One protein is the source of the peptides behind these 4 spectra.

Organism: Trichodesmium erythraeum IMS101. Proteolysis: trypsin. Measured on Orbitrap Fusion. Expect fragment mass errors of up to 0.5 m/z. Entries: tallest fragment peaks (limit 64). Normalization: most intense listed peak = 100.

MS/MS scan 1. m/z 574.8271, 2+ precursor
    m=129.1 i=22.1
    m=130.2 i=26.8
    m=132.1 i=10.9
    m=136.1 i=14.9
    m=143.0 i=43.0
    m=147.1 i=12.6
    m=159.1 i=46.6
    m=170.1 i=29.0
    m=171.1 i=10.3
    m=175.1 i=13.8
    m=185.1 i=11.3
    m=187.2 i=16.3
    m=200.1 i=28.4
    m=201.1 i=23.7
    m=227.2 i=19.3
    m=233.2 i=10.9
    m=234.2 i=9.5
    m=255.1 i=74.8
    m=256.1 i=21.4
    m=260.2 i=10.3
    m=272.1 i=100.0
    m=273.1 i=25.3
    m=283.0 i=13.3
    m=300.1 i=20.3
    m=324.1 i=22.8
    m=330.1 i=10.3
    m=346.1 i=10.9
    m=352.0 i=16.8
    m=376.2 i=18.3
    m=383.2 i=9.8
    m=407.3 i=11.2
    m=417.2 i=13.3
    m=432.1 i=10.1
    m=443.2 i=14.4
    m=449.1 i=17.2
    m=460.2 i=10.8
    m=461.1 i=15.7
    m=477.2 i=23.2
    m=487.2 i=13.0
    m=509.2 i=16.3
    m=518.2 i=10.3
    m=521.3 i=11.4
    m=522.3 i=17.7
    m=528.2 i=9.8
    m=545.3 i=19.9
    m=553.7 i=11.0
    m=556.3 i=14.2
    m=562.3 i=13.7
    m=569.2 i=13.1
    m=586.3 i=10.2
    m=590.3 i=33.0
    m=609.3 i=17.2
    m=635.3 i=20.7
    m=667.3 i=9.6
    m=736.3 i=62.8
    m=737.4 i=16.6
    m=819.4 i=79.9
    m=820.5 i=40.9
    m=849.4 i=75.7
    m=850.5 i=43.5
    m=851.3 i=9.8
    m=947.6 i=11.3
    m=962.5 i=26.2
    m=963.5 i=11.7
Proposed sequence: WLITNNFIK
Confidence in the match: confident
Ions assigned: y1-H2O at 129.1; y1 at 147.1; y2 at 260.2; a2 at 272.1; b2 at 300.1; y3 at 407.3; y4 at 521.3; y5 at 635.3; y6 at 736.3; y6 iso1 at 737.4; y7 at 849.4; y7 iso1 at 850.5; y8 at 962.5; y8 iso1 at 963.5

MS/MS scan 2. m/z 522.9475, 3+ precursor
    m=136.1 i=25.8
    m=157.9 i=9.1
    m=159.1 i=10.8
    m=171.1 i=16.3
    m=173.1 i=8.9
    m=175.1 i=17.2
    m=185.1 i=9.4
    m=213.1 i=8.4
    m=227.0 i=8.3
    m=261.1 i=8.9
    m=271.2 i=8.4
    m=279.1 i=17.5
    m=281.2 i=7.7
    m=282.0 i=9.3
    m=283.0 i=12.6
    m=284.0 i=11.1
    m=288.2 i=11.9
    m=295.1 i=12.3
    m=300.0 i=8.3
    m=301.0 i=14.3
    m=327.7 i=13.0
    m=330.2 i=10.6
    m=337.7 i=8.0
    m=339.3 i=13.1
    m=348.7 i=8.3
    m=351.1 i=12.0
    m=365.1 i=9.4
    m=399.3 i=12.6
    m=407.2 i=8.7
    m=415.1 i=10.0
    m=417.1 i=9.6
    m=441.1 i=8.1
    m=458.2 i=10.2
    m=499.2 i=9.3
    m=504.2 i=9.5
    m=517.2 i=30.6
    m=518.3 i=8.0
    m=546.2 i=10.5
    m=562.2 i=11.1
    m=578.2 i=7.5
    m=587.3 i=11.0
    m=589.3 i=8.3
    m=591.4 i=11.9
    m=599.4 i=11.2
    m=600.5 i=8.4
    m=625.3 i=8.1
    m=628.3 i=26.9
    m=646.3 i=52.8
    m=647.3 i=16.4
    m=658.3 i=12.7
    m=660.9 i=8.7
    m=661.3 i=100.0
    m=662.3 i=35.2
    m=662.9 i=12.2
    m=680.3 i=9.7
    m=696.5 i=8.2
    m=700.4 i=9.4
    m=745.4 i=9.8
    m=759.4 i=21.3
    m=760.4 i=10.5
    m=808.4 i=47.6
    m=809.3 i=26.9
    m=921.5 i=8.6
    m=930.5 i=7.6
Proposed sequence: REIFDFLETQLR
Confidence in the match: confident
Ions assigned: y1 at 175.1; y2-NH3 at 271.2; y2 at 288.2; b4 at 546.2; y5-H2O at 628.3; y5 at 646.3; y5 iso1 at 647.3; b5 at 661.3; b5 iso1 at 662.3; y6 at 759.4; y6 iso1 at 760.4; b6 at 808.4; b6 iso1 at 809.3; b7 at 921.5

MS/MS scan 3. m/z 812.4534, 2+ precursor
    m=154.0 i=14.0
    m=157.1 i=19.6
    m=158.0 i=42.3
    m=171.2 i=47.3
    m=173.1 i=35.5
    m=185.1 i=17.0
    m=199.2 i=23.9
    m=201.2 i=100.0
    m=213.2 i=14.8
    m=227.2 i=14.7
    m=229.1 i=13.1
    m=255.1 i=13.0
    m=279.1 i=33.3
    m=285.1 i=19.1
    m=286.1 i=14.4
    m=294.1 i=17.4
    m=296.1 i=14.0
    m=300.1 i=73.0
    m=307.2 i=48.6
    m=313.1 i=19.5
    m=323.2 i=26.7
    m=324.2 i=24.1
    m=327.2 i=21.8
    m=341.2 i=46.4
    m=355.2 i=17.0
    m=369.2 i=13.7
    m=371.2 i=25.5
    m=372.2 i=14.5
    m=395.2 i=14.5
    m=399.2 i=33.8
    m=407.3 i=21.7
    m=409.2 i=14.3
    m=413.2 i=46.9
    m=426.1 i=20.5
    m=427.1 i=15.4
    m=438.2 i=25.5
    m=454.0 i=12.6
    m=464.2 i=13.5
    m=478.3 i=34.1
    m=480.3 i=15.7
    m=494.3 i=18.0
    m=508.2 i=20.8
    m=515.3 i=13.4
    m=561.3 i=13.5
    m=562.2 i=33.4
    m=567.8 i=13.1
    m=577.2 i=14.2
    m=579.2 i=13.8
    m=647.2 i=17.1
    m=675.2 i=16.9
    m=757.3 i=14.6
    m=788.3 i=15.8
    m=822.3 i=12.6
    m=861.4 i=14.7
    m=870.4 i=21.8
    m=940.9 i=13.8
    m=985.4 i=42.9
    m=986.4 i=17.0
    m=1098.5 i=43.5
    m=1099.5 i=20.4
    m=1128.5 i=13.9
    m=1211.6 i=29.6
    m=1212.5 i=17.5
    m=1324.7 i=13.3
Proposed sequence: SLVLLIDNYDALFK
Confidence in the match: confident
Ions assigned: a2 at 173.1; b2 at 201.2; y2 at 294.1; b3 at 300.1; b4-H2O at 395.2; y3 at 407.3; b4 at 413.2; y4 at 478.3; b5-H2O at 508.2; y7 at 870.4; y8 at 985.4; y8 iso1 at 986.4; y9 at 1098.5; y9 iso1 at 1099.5; b10-H2O at 1128.5; y10 at 1211.6; y10 iso1 at 1212.5; y11 at 1324.7

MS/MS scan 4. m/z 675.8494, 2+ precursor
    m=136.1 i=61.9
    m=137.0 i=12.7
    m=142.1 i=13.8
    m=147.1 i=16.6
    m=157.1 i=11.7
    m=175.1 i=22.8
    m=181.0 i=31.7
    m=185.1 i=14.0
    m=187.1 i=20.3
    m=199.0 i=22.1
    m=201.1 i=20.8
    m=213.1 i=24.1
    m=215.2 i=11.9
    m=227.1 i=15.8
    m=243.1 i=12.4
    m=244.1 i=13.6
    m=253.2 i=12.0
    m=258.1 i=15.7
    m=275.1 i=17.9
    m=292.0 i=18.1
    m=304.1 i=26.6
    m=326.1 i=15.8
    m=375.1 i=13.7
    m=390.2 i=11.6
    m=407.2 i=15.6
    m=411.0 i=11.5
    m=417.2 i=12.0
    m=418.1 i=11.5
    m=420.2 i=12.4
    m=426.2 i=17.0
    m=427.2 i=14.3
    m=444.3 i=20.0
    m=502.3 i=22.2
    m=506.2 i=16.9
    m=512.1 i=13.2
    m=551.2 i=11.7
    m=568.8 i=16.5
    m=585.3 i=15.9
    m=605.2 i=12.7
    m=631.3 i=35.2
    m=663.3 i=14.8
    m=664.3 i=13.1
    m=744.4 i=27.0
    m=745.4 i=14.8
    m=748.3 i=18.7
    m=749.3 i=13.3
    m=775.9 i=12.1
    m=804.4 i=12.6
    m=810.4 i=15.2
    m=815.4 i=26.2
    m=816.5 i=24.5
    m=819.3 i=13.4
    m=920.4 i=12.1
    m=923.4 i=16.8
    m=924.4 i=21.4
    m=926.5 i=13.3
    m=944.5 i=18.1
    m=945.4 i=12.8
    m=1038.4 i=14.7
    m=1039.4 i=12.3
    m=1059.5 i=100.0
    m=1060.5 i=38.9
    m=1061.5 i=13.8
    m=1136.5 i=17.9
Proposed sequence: YQDEAIETILR
Confidence in the match: confident
Ions assigned: y1-H2O at 157.1; y1 at 175.1; b2-NH3 at 275.1; b2 at 292.0; b3-NH3 at 390.2; b3 at 407.2; y4 at 502.3; y5 at 631.3; y6 at 744.4; y6 iso1 at 745.4; y7 at 815.4; y8-H2O at 926.5; y8 at 944.5; y8 iso1 at 945.4; y9 at 1059.5; y9 iso1 at 1060.5

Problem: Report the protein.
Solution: ORC1/DEAH AAA+ ATPase domain-containing protein (Tery_1783, Q114N2).

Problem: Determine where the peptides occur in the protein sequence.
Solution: REIFDFLETQLR (27-38), YQDEAIETILR (228-238), WLITNNFIK (366-374), SLVLLIDNYDALFK (669-682).

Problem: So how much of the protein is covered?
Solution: The sequence coverage is 46 of 965 residues, equal to 5%.